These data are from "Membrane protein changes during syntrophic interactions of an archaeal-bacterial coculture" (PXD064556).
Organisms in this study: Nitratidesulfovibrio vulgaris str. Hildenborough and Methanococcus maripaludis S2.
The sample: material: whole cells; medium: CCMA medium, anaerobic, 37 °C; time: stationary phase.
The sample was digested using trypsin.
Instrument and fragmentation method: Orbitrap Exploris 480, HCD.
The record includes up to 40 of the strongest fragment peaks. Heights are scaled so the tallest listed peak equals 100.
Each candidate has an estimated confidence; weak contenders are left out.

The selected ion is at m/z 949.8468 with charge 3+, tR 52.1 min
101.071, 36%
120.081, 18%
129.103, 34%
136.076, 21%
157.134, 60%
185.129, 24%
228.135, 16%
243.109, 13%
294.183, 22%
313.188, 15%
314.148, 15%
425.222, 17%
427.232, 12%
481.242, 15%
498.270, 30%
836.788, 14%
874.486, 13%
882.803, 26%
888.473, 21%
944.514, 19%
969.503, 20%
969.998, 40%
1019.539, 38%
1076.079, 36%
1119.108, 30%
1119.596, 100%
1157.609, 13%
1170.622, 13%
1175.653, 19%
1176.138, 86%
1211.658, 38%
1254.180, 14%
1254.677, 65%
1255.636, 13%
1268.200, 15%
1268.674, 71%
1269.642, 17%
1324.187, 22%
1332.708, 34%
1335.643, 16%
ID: AIQNALSLVYGLRIPSDIYATYMFK (prob. 90%)
Modified residues: none | Formula: C133H207N31O36S | Theoretical neutral mass: 2846.5041 Da | Cleavages seen: 9 of 24 | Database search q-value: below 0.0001 | Source protein: ATPase domain protein (DVU_1109, Q72D22) | Stretches of unproven order: A1-I2, S7-V9, Y10-I14, P15-Y22, F24-K25
Fragment matches: 294.183 = y(2) +FK, 425.222 = y(3) +M, 1335.643 = y(11), 969.503 = y(16)^2, 1119.108 = y(19)^2 +SLV, 1175.653 = y(20)^2 +L, 888.473 = y(23)^3 +QNA, 185.129 = b(2) +AI, 313.188 = b(3) +Q, 427.232 = b(4) +N, 498.270 = b(5) +A, 129.103 = y(1)-H2O, 481.242 = b(5)-NH3, 1268.674 = b(23)-H2O^2, 157.134 = a(2), 314.148 = int(QNA), 101.071 = immonium Q, 120.081 = immonium F, 136.076 = immonium Y, 969.998 = y(16)^2 13C